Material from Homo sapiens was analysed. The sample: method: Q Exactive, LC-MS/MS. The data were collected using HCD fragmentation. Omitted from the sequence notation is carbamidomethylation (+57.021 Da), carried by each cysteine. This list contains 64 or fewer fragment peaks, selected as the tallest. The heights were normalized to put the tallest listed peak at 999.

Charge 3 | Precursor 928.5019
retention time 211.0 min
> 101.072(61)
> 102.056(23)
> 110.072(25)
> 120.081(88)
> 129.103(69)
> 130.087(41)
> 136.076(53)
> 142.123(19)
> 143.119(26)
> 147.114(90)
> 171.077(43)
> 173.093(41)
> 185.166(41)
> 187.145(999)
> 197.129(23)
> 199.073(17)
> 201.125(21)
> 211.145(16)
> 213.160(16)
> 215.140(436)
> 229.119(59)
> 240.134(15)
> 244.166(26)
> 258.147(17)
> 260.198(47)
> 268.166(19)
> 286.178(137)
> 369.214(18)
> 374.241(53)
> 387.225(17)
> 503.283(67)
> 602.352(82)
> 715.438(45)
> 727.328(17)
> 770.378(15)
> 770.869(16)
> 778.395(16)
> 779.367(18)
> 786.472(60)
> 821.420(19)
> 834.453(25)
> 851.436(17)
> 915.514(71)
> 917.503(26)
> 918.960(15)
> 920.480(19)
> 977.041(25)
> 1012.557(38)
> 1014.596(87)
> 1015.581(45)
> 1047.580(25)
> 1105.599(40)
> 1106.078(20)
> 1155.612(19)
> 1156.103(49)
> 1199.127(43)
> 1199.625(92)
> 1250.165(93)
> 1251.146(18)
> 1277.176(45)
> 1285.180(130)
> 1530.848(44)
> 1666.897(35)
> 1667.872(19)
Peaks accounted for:
147.114: y1
260.198: y2
374.241: y3
503.283: y4
602.352: y5
715.438: y6
786.472: y7
915.514: y8
1014.596: y9
1666.897: y15
1047.580: y20 2+
1155.612: y22 2+
1199.127: y23 2+
1285.180: y25 2+
215.140: b2
286.178: b3
387.225: b4
779.367: b16 2+
129.103: y1-H2O
130.087: y1-NH3
197.129: b2-H2O
268.166: b3-H2O
369.214: b4-H2O
770.378: b16-H2O 2+
187.145: a2
173.093: int. AT
185.166: int. LV-CO
201.125: int. DL-CO
213.160: int. LV
229.119: int. DL
240.134: int. ASV-H2O
258.147: int. ASV
102.056: imm E
110.072: imm H
1199.625: y23 2+ M+1
Match: TIATSTDAASVVHSTDLVVEAIVENLK (0.99)
PTMs: none
Calculated mass: 2782.4600 Da
Backbone bonds with an ion: 16 of 26
Protein's organism: Homo sapiens
Neutral mass: 2782.484 Da
Residues the ladder does not order: T1-I2, T6-D7, A8-V12, H13-D16, L17-V18